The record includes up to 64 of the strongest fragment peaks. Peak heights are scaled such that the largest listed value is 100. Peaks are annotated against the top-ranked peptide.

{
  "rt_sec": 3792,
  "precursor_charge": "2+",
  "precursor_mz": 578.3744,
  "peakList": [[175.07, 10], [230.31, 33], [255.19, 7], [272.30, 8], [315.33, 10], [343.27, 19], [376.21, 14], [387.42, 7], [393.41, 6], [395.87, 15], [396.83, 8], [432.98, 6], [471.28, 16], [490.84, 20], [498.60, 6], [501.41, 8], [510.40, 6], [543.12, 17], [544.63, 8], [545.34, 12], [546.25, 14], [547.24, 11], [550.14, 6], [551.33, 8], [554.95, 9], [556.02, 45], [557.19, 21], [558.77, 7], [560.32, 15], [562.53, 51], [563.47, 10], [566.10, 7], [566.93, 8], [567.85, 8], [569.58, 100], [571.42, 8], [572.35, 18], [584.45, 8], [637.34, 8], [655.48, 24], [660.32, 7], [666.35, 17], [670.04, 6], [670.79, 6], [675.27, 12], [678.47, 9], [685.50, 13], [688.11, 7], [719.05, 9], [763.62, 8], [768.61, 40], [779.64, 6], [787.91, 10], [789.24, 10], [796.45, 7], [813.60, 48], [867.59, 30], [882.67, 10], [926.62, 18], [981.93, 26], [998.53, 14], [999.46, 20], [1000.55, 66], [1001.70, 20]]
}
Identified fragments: 175.07 y1 +R, 501.41 y4 +LVN, 572.35 y5 +A, 685.50 y6 +L, 813.60 y7 +Q, 343.27 b1 +[TMT6plex]-L, 471.28 b2 +Q, 584.45 b3 +L, 655.48 b4 +A, 768.61 b5 +L, 867.59 b6 +V, 796.45 y7-NH3, 315.33 a1, 569.58 p-H2O^2
Candidates, best first:
1) [TMT6plex]-LQLALVNR | 99%
Chemical formula: C49[13C]4H95N14[15N]O13
Calculated mass: 1154.7338 Da
Share of listed intensity explained: 34%
Bond coverage: 7 of 7
Species: Homo sapiens
Order taken from the database: none

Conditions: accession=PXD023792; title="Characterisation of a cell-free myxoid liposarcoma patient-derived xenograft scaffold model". Origin (species): Homo sapiens. Protease used: trypsin. Spectra were recorded on Orbitrap Fusion using CID fragmentation. The fragment scans are low resolution (about ±0.5 m/z).